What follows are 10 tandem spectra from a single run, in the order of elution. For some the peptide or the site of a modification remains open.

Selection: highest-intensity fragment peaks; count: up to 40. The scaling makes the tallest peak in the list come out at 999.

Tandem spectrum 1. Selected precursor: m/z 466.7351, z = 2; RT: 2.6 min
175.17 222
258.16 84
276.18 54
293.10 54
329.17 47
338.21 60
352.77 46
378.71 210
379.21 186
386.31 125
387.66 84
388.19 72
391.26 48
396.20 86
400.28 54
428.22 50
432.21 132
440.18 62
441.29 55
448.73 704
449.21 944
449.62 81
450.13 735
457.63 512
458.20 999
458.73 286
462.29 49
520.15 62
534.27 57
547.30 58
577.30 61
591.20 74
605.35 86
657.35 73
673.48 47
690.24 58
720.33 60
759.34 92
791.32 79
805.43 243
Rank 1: unknown
Precursor neutral mass: 931.456 Da

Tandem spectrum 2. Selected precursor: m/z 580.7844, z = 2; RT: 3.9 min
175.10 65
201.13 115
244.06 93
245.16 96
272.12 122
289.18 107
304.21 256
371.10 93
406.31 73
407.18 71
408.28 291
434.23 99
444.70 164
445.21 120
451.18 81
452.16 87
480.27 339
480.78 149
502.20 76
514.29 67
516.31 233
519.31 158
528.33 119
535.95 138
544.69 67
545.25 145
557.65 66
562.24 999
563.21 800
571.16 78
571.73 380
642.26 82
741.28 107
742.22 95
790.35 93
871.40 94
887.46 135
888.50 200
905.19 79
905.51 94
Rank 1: VRDAAEGASER
P(correct): 70%
Precursor neutral mass: 1159.554 Da
What each peak is:
175.10 65 y1+
201.13 115 ?
244.06 93 ?
245.16 96 ?
272.12 122 ?
289.18 107 ?
304.21 256 y2+
371.10 93 b3+
406.31 73 ?
407.18 71 ?
408.28 291 ?
434.23 99 ?
444.70 164 ?
445.21 120 y4-NH3+
451.18 81 ?
452.16 87 ?
480.27 339 ?
480.78 149 ?
502.20 76 y5-NH3+
514.29 67 ?
516.31 233 ?
519.31 158 y5+
528.33 119 ?
535.95 138 ?
544.69 67 ?
545.25 145 ?
557.65 66 ?
562.24 999 ?
563.21 800 ?
571.16 78 ?
571.73 380 p-H2O++
642.26 82 b6+
741.28 107 ?
742.22 95 ?
790.35 93 y8+
871.40 94 ?
887.46 135 y9-H2O+
888.50 200 y9-NH3+
905.19 79 ?
905.51 94 y9+

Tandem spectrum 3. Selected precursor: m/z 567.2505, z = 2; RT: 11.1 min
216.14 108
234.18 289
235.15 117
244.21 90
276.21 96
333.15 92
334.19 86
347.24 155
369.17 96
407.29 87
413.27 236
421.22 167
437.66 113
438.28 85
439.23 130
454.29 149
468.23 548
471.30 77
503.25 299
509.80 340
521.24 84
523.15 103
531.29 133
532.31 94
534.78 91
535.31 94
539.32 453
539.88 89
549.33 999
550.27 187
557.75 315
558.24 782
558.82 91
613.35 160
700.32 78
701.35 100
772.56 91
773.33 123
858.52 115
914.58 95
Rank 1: DGSTC[+57.0215]SLHTR
P(correct): 95%
Chemical formula: C43H72N16O18S; Monoisotopic mass: 1132.4931 Da; Bond coverage: 5 of 9; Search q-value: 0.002; Source protein: Altered inheritance of mitochondria protein 24, mitochondrial (AB1Y20_005680, A0AB34J4T9); Precursor neutral mass: 1132.486 Da
What each peak is:
216.14 108 ?
234.18 289 ?
235.15 117 ?
244.21 90 ?
276.21 96 y2+
333.15 92 a4+
334.19 86 ?
347.24 155 ?
369.17 96 ?
407.29 87 ?
413.27 236 y3+
421.22 167 ?
437.66 113 ?
438.28 85 ?
439.23 130 ?
454.29 149 ?
468.23 548 ?
471.30 77 b9-H2O++
503.25 299 b5-H2O+
509.80 340 y9++
521.24 84 b5+
523.15 103 ?
531.29 133 ?
532.31 94 ?
534.78 91 ?
535.31 94 ?
539.32 453 ?
539.88 89 ?
549.33 999 ?
550.27 187 ?
557.75 315 ?
558.24 782 p-H2O++
558.82 91 ?
613.35 160 y5+
700.32 78 ?
701.35 100 ?
772.56 91 ?
773.33 123 y6+
858.52 115 b8+
914.58 95 ?

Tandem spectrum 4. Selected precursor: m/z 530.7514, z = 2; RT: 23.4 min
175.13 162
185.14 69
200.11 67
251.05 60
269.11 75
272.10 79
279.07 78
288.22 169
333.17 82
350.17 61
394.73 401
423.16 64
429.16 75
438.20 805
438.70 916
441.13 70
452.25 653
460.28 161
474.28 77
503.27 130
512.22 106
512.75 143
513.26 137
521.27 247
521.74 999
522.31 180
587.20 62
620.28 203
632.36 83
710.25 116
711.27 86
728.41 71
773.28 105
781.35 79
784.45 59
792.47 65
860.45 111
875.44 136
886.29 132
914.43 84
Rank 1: not identified
Precursor neutral mass: 1059.488 Da

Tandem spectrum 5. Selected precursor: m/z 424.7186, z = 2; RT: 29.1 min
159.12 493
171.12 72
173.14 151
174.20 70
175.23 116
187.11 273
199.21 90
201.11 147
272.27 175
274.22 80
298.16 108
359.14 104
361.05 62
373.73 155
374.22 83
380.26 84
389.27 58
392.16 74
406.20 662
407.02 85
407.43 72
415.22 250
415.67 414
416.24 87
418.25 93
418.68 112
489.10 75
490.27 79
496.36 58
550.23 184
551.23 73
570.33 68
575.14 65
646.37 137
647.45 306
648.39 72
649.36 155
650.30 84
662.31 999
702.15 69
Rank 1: none found
Precursor neutral mass: 847.423 Da

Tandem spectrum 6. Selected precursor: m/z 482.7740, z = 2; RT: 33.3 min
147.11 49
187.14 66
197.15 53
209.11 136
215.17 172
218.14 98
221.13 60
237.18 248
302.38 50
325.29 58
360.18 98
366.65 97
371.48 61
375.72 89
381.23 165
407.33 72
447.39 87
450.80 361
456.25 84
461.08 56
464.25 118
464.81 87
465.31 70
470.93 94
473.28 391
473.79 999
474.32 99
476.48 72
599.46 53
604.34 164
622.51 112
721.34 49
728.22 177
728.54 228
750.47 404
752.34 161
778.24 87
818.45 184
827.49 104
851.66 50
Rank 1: LTQQLYAK
P(correct): 95%
Chemical formula: C44H73N11O13; Monoisotopic mass: 963.5389 Da; Bond coverage: 5 of 7; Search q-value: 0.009; Source protein: TLC domain-containing protein (AB1Y20_023222, A0AB34JG28); Precursor neutral mass: 963.533 Da
What each peak is:
147.11 49 y1+
187.14 66 a2+
197.15 53 b2-H2O+
209.11 136 ?
215.17 172 b2+
218.14 98 y2+
221.13 60 ?
237.18 248 ?
302.38 50 ?
325.29 58 b3-H2O+
360.18 98 ?
366.65 97 ?
371.48 61 ?
375.72 89 y6++
381.23 165 y3+
407.33 72 ?
447.39 87 ?
450.80 361 ?
456.25 84 ?
461.08 56 ?
464.25 118 ?
464.81 87 ?
465.31 70 ?
470.93 94 ?
473.28 391 ?
473.79 999 p-H2O++
474.32 99 ?
476.48 72 ?
599.46 53 ?
604.34 164 y5-H2O+
622.51 112 y5+
721.34 49 ?
728.22 177 ?
728.54 228 ?
750.47 404 y6+
752.34 161 ?
778.24 87 ?
818.45 184 b7+
827.49 104 ?
851.66 50 ?

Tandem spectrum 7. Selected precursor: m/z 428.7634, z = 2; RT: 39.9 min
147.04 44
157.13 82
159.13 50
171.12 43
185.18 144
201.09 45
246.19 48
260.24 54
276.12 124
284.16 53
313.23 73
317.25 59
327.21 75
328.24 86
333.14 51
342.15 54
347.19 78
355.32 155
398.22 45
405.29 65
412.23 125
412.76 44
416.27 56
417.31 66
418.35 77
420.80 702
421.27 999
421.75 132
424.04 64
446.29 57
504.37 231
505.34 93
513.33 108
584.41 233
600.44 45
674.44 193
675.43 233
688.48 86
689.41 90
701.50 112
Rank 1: unidentified
Precursor neutral mass: 855.512 Da

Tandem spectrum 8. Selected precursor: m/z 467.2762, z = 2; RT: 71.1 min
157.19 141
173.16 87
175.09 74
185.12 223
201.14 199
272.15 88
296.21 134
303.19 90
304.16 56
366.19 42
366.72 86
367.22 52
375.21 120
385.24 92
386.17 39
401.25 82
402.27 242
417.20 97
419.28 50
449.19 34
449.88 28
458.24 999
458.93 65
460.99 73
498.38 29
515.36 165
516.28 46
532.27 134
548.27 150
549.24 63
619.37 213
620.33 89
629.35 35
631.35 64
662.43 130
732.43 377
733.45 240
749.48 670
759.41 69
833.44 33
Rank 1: LSLFAVQR
P(correct): 90%
Chemical formula: C43H72N12O11; Monoisotopic mass: 932.5444 Da; Bond coverage: 5 of 7; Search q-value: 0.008; Source protein: Uncharacterized protein (AB1Y20_019621, A0AB34JUZ3); Precursor neutral mass: 932.538 Da
What each peak is:
157.19 141 y1-H2O+
173.16 87 a2+
175.09 74 y1+
185.12 223 ?
201.14 199 b2+
272.15 88 ?
296.21 134 b3-H2O+
303.19 90 y2+
304.16 56 ?
366.19 42 ?
366.72 86 ?
367.22 52 y6++
375.21 120 ?
385.24 92 y3-NH3+
386.17 39 ?
401.25 82 ?
402.27 242 y3+
417.20 97 ?
419.28 50 ?
449.19 34 ?
449.88 28 ?
458.24 999 p-H2O++
458.93 65 ?
460.99 73 ?
498.38 29 ?
515.36 165 ?
516.28 46 ?
532.27 134 b5+
548.27 150 ?
549.24 63 ?
619.37 213 ?
620.33 89 y5+
629.35 35 ?
631.35 64 b6+
662.43 130 ?
732.43 377 ?
733.45 240 y6+
749.48 670 ?
759.41 69 b7+
833.44 33 ?

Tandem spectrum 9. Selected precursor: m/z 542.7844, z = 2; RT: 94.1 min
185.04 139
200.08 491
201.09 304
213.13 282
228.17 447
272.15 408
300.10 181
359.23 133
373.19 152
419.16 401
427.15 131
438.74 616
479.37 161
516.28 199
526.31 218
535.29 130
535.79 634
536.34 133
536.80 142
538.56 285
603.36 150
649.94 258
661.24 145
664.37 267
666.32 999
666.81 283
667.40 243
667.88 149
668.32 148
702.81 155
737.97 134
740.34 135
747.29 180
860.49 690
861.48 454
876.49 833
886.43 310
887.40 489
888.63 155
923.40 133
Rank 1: unidentified
Precursor neutral mass: 1083.554 Da

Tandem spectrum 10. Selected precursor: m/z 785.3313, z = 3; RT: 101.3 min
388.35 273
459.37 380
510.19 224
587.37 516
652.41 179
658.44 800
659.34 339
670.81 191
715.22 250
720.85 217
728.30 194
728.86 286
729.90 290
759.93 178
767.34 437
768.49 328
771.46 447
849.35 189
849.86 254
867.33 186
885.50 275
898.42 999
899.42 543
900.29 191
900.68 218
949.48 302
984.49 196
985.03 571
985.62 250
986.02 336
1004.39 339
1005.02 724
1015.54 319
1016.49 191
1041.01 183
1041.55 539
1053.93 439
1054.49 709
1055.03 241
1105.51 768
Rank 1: no reliable match
Precursor neutral mass: 2352.972 Da

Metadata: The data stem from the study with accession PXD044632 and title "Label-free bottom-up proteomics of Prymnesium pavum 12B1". Organism of origin: Prymnesium parvum. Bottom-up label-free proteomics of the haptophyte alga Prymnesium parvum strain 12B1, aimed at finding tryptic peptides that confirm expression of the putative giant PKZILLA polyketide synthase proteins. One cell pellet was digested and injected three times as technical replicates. Conditions of this sample: strain: 12B1; material: lyophilized cell pellet; extract: tryptic peptides (urea/SDS lysate). The protease here was trypsin. The fragmentation method was CID, and the measurements were made on Orbitrap Fusion. Fragment masses are of low resolution, good to about 0.5 m/z.